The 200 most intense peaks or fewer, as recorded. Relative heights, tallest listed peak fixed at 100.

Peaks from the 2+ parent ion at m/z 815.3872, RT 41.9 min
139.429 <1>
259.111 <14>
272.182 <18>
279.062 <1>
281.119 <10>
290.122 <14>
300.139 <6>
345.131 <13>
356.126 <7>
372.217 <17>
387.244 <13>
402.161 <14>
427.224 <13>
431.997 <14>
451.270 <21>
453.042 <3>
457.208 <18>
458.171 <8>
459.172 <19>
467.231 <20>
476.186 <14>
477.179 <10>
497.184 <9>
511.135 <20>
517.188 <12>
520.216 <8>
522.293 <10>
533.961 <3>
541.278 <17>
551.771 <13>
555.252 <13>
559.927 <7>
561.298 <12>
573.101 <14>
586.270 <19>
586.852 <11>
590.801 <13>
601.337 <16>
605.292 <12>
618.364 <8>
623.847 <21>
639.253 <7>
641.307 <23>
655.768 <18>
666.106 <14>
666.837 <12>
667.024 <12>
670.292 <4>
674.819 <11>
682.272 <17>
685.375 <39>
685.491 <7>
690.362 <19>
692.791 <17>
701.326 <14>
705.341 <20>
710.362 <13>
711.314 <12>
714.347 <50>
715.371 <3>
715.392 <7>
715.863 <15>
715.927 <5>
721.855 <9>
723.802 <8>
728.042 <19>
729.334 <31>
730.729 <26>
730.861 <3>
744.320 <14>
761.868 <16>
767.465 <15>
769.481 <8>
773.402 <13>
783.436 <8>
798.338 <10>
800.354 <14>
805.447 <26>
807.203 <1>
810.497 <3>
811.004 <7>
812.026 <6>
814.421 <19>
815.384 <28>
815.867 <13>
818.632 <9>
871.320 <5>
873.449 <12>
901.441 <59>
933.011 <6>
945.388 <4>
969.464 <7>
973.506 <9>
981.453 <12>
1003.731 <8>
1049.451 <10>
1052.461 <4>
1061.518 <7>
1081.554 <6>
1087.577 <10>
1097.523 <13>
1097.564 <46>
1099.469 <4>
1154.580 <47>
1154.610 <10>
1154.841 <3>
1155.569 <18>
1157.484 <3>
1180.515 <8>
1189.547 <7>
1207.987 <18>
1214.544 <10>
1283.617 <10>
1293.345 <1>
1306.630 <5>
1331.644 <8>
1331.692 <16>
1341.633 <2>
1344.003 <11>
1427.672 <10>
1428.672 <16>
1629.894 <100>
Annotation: 451.27 is y3 +YIR, 522.29 is y4 +A, 685.38 is y5 +Y, 901.44 is y7 +SE, 1097.56 is y9 +PV, 1154.58 is y10 +G, 1283.62 is y11 +E, 1427.67 is y13 +SG, 714.35 is y13++, 290.12 is b3 +AMS, 476.19 is b5 +GE, 729.33 is b8 +GPV, 945.39 is b10 +SE, 705.34 is y13-H2O++, 458.17 is b5-H2O, 711.31 is b8-H2O, 798.34 is b9-H2O, 701.33 is a8, 815.38 is parent++, 1428.67 is y13 M+1
Assignment: AMSGEGPVSEYAYIR, near certain, 99%
Monoisotopic mass: 1628.7505 Da | Explained intensity: 28% | Backbone bonds with an ion: 9 of 14 | Taxon: Chlamydomonas reinhardtii | Precursor neutral mass: 1628.760 Da

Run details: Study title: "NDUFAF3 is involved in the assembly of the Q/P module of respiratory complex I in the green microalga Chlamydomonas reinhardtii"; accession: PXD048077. The biological source of the sample is Chlamydomonas reinhardtii. Experimental condition: material: purified mitochondria; extract: immunoprecipitation eluate. Peptides were generated by digestion with trypsin. Mass spectrometer used: Q Exactive.